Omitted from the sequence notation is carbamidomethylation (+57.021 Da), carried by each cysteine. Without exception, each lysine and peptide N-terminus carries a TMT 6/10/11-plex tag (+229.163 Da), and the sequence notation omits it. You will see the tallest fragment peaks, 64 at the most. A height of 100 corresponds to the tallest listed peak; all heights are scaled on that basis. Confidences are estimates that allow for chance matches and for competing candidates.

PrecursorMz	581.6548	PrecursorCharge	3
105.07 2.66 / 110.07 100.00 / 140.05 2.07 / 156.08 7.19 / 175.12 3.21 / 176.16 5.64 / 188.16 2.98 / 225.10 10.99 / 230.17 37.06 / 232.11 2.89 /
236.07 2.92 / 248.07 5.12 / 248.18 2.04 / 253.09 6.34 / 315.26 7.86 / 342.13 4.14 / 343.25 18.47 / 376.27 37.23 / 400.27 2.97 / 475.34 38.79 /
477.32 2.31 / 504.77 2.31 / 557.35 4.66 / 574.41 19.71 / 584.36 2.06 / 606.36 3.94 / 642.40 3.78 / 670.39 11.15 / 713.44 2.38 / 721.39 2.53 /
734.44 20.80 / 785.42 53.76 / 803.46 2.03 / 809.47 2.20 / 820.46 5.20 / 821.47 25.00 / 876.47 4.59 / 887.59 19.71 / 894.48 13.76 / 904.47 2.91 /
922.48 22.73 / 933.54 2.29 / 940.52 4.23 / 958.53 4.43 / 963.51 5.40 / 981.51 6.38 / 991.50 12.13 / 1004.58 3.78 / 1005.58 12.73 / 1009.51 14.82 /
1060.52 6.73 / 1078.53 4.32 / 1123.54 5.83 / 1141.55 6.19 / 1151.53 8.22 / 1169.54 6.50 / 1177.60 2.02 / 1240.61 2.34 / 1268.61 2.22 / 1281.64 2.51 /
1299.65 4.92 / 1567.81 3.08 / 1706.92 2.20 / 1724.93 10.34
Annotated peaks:
110.07 → imm H
225.10 → int HS
230.17 → tag ion
248.07 → int SC
253.09 → int DH
315.26 → a_1+
342.13 → int PED
343.25 → b_1+
376.27 → y_1+
475.34 → y_2+
574.41 → y_3+
642.40 → a_4+
670.39 → b_4+
734.44 → y_4+
785.42 → b_5+
803.46 → y_5-H2O+
821.47 → y_5+
894.48 → a_6+
904.47 → b_6-H2O+
922.48 → b_6+
940.52 → y_6-H2O+
958.53 → y_6+
981.51 → a_7+
991.50 → b_7-H2O+
1009.51 → b_7+
1141.55 → a_8+
1151.53 → b_8-H2O+
1169.54 → b_8+
1240.61 → a_9+
1268.61 → b_9+
1281.64 → y_9-H2O+
1299.65 → y_9+
Suggested sequence: ITPEDHSCVVK (confidence 99%)
Modifications: only the fixed ones
Theoretical neutral mass: 1741.9439 Da
Bond coverage: 9 of 10
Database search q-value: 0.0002
Measured neutral mass: 1741.943 Da
Order taken from the database: P3-E4

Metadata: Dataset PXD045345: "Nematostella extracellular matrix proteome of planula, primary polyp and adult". The sample was obtained from Nematostella vectensis. Sample conditions: material: decellularized mesoglea (extracellular matrix). Protease for the digest: trypsin. Acquisition instrument: Q Exactive.